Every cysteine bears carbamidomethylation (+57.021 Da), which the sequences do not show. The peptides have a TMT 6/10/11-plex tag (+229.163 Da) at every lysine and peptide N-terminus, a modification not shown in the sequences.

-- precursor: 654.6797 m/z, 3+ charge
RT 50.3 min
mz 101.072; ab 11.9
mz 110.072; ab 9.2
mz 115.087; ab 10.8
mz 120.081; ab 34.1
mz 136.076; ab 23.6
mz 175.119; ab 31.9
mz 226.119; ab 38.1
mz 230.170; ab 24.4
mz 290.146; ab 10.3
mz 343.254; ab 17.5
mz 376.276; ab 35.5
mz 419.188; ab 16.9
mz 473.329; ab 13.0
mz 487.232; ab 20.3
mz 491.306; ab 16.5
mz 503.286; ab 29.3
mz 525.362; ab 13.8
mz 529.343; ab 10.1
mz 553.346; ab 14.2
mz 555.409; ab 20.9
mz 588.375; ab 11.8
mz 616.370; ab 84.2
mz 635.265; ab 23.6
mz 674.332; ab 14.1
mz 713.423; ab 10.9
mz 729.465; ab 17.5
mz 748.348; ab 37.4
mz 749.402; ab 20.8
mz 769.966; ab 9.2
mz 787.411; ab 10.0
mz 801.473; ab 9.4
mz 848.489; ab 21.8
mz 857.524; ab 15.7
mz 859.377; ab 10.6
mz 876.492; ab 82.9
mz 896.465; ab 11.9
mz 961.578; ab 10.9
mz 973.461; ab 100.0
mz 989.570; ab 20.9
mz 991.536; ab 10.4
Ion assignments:
y8: 973.461
b3: 616.370
b5: 876.492
PQ internal: 226.119
y6: 748.348
y1: 175.119
b2: 503.286
cleaved tag: 230.170
Imm-Y: 136.076
y5: 635.265
a5: 848.489
b6: 989.570
y8 2+: 487.232
b1: 343.254
y3: 419.188
Imm-Q: 101.072
a3: 588.375
b4: 713.423
a6: 961.578
y7-NH3: 859.377
y2: 290.146
Hits:
- LCLPYIPQLTDEDR	99%
Elemental formula: C84[13C]4H141N20[15N]O27S; Theoretical neutral mass: 1961.0131 Da; Precursor mass error: +2.1 ppm; Bond coverage: 11 of 13; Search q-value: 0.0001; Stretches of unproven order: P7-Q8, T10-D11

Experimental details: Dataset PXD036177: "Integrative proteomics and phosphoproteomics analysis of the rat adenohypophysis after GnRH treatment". The specimen is from Rattus norvegicus. The sample: material: adenohypophysis; multiplexed conditions: negative control and GnRH (gonadorelin) treated. Proteolysis: trypsin. MS instrument: Q Exactive HF | fragmentation: HCD.